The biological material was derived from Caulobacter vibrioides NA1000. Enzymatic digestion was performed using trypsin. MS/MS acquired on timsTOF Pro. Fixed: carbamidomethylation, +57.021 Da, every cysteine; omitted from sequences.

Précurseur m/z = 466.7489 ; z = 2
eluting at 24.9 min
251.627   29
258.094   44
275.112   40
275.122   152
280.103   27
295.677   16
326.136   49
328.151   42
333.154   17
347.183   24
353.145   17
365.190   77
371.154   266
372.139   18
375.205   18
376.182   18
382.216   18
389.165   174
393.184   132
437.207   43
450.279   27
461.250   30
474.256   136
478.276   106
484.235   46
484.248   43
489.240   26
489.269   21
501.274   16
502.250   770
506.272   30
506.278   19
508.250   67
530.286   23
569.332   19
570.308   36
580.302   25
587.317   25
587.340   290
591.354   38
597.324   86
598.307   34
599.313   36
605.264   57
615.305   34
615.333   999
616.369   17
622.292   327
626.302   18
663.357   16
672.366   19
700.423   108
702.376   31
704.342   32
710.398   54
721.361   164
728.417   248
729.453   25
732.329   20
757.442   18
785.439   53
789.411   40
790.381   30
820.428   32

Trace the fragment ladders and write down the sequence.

Neutral precursor mass: 931.483 Da, from m/z 466.7489 at charge 2+.

b series, N-terminal end first, starting from the mass of a proton (1.007):
b2 275.122: +274.115 = a mass that would fit H + H
b3 389.165: +114.043 = N
b4 502.250: +113.085 = L/I
b5 615.333: +113.083 = L/I
b6 728.417: +113.084 = L/I
b7 785.439: +57.022 = G
Remainder from the last b ion to MH+ minus water: 129.04 = E

These steps get as far as <gap 274.115>NLLLGE, leaving the gaps open. L stands for leucine or isoleucine, which have the same mass.

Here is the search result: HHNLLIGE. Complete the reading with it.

- HH: calculated 274.118, observed 274.115
Its calculated mass is 931.488 Da, and the precursor gives 931.483.

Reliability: secure
What each peak is:
m/z 275.122: b2
m/z 389.165: b3
m/z 502.250: b4
m/z 251.627: b4(2+)
m/z 615.333: b5
m/z 728.417: b6
m/z 785.439: b7
m/z 371.154: b3-18
m/z 372.139: b3-17
m/z 484.235: b4-18
m/z 597.324: b5-18
m/z 598.307: b5-17
m/z 710.398: b6-18
m/z 474.256: a4
m/z 587.340: a5
m/z 700.423: a6
m/z 757.442: a7
m/z 365.190: int HNL
m/z 478.276: int HNLL